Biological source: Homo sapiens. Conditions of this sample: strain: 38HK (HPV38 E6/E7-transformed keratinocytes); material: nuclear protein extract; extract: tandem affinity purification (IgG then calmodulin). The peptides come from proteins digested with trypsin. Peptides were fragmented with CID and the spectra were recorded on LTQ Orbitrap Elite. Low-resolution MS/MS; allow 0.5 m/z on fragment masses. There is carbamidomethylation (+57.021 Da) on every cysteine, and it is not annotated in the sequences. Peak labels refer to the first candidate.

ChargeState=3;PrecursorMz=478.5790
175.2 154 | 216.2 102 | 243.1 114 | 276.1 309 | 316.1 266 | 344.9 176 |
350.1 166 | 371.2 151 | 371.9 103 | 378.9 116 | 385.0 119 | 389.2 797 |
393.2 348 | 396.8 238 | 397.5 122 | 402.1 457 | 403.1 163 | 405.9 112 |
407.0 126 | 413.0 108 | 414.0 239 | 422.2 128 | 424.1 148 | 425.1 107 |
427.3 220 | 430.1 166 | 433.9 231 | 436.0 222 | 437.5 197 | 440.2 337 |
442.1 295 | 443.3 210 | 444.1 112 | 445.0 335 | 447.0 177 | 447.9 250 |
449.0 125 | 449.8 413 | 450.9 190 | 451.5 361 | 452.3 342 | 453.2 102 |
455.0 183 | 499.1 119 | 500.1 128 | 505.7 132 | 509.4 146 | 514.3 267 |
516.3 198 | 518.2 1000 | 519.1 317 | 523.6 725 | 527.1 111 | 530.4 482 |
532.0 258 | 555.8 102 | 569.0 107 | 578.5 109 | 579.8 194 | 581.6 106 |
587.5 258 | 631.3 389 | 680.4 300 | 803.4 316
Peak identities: none made
Leading candidate: not identified